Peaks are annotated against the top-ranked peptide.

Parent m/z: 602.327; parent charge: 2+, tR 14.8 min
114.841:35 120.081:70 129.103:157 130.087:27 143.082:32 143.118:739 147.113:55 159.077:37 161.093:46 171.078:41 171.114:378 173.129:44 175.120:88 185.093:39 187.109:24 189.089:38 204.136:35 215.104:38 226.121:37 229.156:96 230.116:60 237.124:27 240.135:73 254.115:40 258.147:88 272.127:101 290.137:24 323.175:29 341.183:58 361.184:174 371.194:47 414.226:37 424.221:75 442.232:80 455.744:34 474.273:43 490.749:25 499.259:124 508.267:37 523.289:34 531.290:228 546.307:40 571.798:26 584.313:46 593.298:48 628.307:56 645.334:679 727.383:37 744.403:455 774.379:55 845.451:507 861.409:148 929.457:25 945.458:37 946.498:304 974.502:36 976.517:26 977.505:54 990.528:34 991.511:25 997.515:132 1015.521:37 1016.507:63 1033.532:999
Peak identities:
175.120  y1 +R
361.184  y3 +GE
474.273  y4 +I
531.290  y5 +G
645.334  y6 +N
323.175  y6^2
744.403  y7 +V
845.451  y8 +T
946.498  y9 +T
1033.532  y10 +S
171.114  b2 +AV
258.147  b3 +S
628.307  y6-17
727.383  y7-17
414.226  y8-18^2
1015.521  y10-18
1016.507  y10-17
508.267  y10-18^2
240.135  b3-18
341.183  b4-18
442.232  b5-18
143.118  a2
161.093  int(ST-28)
171.078  int(ST-18)
187.109  int(VS)
189.089  int(ST)
272.127  int(STT-18)
290.137  int(STT)
ID: AVSTTVNGIGER
How sure: secure
PTMs: none
Formula: C49H86N16O19
Monoisotopic mass: 1202.6255 Da
Explained intensity: 74%
Backbone bonds with an ion: 9 of 11
Protein match: 2-oxosuberate synthase, first step (aksA, Q6M0W5)
Residues: 230-241
Order not shown by the fragments: A1-V2, G10-E11

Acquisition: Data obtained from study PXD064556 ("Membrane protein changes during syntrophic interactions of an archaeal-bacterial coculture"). The study covers Nitratidesulfovibrio vulgaris str. Hildenborough and Methanococcus maripaludis S2. The study examines how membrane proteins change when the methanogenic archaeon Methanococcus maripaludis grows in syntrophic coculture with the bacterium Desulfovibrio vulgaris. Monocultures of each partner and cocultures were grown anaerobically in CCMA medium to stationary phase, in 5 biological replicates each, and analysed by label-free proteomics. Conditions of this sample: material: whole cells; medium: CCMA medium, anaerobic, 37 °C; time: stationary phase. The protein sample was treated with trypsin for digestion. Precursors were fragmented using HCD; instrument: Orbitrap Exploris 480.